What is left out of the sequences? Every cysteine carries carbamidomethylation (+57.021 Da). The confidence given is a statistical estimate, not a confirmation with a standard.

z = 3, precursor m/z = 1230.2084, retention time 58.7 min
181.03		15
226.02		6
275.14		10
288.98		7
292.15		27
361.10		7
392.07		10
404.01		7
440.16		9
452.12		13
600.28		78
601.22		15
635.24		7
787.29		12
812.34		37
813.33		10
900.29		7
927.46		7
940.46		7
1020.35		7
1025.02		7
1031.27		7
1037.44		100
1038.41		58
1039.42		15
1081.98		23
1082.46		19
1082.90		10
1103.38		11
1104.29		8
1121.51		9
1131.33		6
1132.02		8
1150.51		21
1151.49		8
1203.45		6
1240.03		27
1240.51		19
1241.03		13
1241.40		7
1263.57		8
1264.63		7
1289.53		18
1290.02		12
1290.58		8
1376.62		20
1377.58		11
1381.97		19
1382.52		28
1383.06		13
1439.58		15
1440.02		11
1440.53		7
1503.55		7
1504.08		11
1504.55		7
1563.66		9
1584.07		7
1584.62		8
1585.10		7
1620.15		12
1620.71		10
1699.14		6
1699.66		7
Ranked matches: {"YQCACQDGQVGCVPRCEEDLLLPQPDCPAPR": "near certain"}
Precursor mass error: +1.0 ppm; Explained intensity: 62%; Bond coverage: 18 of 30; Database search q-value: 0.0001; Order taken from the database: Y1-Q2, A4-C5, G8-Q9, G11-C12, P14-E17, E18-D19, P25-D26, P28-R31
Fragment assignments: 1037.44 = y9, 600.28 = y5, 1038.41 = y9 M+1, 812.34 = y7, 1382.52 = y24++, 1240.03 = y21++, 292.15 = b2, 1081.98 = y18++, 1150.51 = y10, 1376.62 = y12, 1289.53 = y22++, 601.22 = y5 M+1, 452.12 = b3, 1377.58 = y12 M+1, 1504.08 = y26++, 1440.02 = y25++, 275.14 = b2-NH3, 1620.71 = y14, 813.33 = y7 M+1, 440.16 = y4, 1151.49 = y10 M+1, 1263.57 = y11, 1132.02 = y19++, 940.46 = y8, 1020.35 = y9-NH3, 1264.63 = y11 M+1, 1699.14 = y29++

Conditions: The digesting enzyme was trypsin. The fragments were produced by HCD. Low-resolution MS/MS; allow 0.5 m/z on fragment masses.